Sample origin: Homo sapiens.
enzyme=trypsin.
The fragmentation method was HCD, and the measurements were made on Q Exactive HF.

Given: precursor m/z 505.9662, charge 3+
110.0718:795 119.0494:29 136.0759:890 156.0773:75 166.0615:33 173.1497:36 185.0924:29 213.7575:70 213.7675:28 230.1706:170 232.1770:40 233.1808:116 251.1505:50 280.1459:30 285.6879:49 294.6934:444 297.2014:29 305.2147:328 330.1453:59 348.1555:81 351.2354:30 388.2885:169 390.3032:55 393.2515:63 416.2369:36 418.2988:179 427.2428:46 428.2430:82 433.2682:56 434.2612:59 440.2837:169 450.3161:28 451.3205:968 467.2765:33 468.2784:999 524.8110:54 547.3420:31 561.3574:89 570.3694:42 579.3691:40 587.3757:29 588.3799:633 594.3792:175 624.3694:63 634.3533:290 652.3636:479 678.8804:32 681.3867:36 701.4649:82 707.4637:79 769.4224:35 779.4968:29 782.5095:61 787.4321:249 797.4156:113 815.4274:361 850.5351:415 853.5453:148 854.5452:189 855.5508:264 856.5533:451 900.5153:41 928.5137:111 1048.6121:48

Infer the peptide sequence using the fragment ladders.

The precursor m/z of 505.9662 at charge 3+ translates to a neutral mass of 1514.877 Da.

Reading from the C-terminal end, the y series starts at water plus a proton (19.018):
y1 451.3205: +432.3027 = K(+304.21)
y2 588.3799: +137.0594 = H
y3 701.4649: +113.0850 = L/I
y 1048.6121: +347.1472 = residues not identified by this step
Difference between MH+ and the last y ion: 467.27 = Y with the terminal +304.21

From the N-terminus, the b series, with one proton (1.007) as its origin:
b1 468.2784: +467.2711 = Y with the terminal +304.21
b3 652.3636: +184.0852 = perhaps P + S (order unknown)
b4 815.4274: +163.0638 = Y
b5 928.5137: +113.0863 = L/I
Interval from the last b ion to the full peptide (MH+ less H2O): 569.36 = perhaps H + K(+304.21) (order unknown)

Together the steps give [TMTpro]-Y[184.0852 Da]YLHK[TMTpro], with each open stretch written as its mass. Read L as L or I.

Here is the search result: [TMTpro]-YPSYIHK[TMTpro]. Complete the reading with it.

- PS: calculated 184.085, observed 184.0852
Calculated mass 1514.874 Da; observed 1514.877 Da.

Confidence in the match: near certain, 98%
Matched peaks:
ion	m/z
imm H	110.07
imm Y	136.08
int. PS	185.09
int. IH	251.15
y2²⁺	294.69
intact tag	305.21
int. PSY-H2O	330.15
int. PSY	348.16
y3²⁺	351.24
a1	440.28
y1	451.32
y5-H2O²⁺	467.28
b1	468.28
y6²⁺	524.81
y2-H2O	570.37
y2	588.38
a3	624.37
b3-H2O	634.35
b3	652.36
y3	701.46
a4	787.43
b4-H2O	797.42
b4	815.43
a5	900.52
b5	928.51
y6	1048.61